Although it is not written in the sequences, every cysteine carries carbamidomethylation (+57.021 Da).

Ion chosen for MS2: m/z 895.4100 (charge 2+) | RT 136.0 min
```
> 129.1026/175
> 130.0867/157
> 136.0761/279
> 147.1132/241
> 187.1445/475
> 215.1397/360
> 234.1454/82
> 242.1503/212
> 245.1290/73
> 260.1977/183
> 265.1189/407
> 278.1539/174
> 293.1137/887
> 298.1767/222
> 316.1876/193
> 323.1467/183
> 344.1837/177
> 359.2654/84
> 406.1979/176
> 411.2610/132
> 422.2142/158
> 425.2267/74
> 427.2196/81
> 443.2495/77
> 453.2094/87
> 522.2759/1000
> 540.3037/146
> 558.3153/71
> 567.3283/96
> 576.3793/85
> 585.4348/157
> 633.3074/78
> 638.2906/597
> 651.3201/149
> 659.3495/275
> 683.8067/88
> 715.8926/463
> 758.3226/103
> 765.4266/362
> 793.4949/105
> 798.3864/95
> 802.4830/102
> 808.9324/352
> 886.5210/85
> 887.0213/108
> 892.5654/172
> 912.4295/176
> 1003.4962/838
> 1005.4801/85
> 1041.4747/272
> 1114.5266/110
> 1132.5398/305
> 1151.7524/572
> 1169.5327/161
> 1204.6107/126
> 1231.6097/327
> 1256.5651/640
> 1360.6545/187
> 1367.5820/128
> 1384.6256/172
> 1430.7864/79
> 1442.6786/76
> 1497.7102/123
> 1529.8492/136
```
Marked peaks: 129.1026 y1-H2O, 130.0867 y1-NH3, 136.0761 immonium Y, 147.1132 y1, 265.1189 a2, 278.1539 y2, 293.1137 b2, 406.1979 b3, 425.2267 y3, 522.2759 y4, 633.3074 y5-H2O, 651.3201 y5, 683.8067 y11-H2O^2, 798.3864 y6, 912.4295 y7, 1041.4747 y8, 1169.5327 y9, 1256.5651 y10, 1384.6256 y11, 1497.7102 y12
Candidate peptides: {"YQ(+0.98)LQSQENFEPFMK": "near certain"}
Molecular formula: C81H116N18O26S
Monoisotopic mass: 1788.8029 Da
Error: +1.4 ppm
Share of listed intensity explained: 38%
Bonds covered: 12 of 13
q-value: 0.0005
From protein: Fatty acid-binding protein, liver (Fabp1, P12710)
Position in protein: 7-20
Species: Mus musculus

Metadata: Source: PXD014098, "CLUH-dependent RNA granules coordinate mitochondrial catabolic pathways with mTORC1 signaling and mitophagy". Sample origin: Mus musculus. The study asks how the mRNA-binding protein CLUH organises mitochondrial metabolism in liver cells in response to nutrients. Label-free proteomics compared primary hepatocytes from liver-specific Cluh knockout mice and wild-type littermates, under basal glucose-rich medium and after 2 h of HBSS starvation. The sample: material: primary hepatocytes; genotype: liver-specific Cluh knockout. Peptides were produced with trypsin as the protease. Instrument = Q Exactive; fragmentation = HCD.